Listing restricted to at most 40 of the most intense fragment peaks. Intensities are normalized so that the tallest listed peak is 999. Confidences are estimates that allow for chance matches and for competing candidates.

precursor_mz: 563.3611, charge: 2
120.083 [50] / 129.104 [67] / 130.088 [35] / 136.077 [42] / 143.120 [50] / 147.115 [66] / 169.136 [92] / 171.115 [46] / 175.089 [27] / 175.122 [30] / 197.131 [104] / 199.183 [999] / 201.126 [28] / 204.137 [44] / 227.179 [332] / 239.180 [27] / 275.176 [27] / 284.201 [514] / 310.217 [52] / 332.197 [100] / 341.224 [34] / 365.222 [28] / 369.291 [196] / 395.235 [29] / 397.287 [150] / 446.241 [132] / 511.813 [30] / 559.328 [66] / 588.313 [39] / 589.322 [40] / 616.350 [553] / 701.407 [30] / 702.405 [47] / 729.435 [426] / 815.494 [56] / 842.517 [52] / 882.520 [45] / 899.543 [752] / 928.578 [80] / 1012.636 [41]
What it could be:
1. LIGLIGLNGAGK | 0.99
Modifications: none
Chemical formula: C51H92N14O14
Precursor error: +14.1 ppm
Backbone bonds with an ion: 11 of 11
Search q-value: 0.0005
What each peak is:
129.104: y1-H2O
130.088: y1-NH3
143.120: internal IG-CO
147.115: y1
171.115: internal IG
199.183: a2
204.137: y2
227.179: b2
275.176: y3
284.201: b3
332.197: y4
341.224: internal GLIG
365.222: y8²⁺
369.291: a4
397.287: b4
446.241: y5
559.328: y6
616.350: y7
729.435: y8
842.517: y9
882.520: y10-NH3
899.543: y10
1012.636: y11

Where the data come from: The protein sample was treated with trypsin for digestion. Recorded with HCD fragmentation (instrument: Q Exactive HF-X).